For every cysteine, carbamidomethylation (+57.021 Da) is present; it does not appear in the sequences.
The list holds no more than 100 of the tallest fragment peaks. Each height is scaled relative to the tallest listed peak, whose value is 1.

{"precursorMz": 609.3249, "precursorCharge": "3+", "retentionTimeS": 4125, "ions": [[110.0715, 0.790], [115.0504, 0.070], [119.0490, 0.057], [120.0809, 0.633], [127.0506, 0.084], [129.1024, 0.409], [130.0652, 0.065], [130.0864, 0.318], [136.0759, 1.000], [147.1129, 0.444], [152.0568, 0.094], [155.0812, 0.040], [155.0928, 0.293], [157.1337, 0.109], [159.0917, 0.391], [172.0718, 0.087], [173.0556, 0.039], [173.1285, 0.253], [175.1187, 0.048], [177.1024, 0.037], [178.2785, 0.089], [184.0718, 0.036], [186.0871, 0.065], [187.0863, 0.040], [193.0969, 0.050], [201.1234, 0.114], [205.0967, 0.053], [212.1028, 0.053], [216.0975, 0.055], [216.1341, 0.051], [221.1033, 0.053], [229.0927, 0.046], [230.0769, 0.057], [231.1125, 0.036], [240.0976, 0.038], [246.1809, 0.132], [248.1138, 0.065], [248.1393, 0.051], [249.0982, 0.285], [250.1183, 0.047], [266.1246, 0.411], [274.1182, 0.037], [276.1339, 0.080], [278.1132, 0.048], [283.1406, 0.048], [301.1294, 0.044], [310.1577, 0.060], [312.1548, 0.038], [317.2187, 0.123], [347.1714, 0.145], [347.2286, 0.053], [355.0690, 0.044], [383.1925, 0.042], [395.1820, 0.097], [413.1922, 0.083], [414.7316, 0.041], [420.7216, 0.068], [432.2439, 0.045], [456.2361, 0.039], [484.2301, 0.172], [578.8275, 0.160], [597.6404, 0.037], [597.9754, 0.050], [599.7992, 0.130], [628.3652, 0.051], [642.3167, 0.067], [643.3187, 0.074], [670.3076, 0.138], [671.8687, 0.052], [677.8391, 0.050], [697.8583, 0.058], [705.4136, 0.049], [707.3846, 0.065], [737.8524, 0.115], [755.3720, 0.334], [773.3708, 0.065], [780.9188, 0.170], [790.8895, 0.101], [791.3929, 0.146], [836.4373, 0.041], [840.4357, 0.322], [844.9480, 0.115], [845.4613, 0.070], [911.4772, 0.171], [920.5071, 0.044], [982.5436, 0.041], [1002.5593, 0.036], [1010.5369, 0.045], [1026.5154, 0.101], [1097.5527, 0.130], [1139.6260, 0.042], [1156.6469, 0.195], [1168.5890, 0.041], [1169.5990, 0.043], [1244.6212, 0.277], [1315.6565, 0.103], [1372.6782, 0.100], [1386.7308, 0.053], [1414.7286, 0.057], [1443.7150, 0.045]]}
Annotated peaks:
110.0715: imm(H)
120.0809: imm(F)
147.1129: y1
266.1246: b2
129.1024: y1-H2O
159.0917: imm(W)
755.3720: b12^2
130.0864: y1-NH3
249.0982: b2-NH3
1156.6469: y10
484.2301: b4
780.9188: y13^2
578.8275: y10^2
791.3929: b13^2 iso1
347.1714: QFA internal
670.3076: b5
246.1809: y2
599.7992: b9^2
317.2187: y3
844.9480: y14^2
790.8895: b13^2
395.1820: b3-H2O
413.1922: b3
276.1339: QF internal
642.3167: a5
248.1138: b2-H2O
707.3846: y12^2
697.8583: b11^2
671.8687: y11^2
248.1393: QF-CO internal
628.3652: y6
432.2439: y4
1139.6260: y10-NH3
383.1925: PVDA internal
836.4373: y14-NH3^2
456.2361: a4
312.1548: PVD internal
Candidate peptides:
* HQFAWPFRQPVDAVK (confidence 0.90)
Share of listed intensity explained: 54% | Backbone bonds with an ion: 10 of 14 | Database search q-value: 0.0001 | Source protein: Bromodomain-containing protein 2 (Brd2, Q7JJ13) | Position in protein: 92-106 | Measured neutral mass: 1824.953 Da | Order not fixed by the main ion series: P6-Q9, P10-V11
Apparently also in the isolation window: TVAGGAWTYNTTSAVTVK/3 at m/z 609.65, with b2 201.1234, y3 347.2286, b7 643.3187, y7 705.4136, y9 920.5071

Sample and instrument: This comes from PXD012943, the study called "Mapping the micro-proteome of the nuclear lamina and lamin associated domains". Material from Mus musculus was analysed. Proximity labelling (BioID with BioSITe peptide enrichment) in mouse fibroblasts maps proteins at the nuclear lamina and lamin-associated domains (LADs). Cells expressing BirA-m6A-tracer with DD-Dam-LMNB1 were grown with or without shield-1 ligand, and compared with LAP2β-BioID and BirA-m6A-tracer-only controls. Proteolytic enzyme: trypsin. Instrument: LTQ Orbitrap, HCD.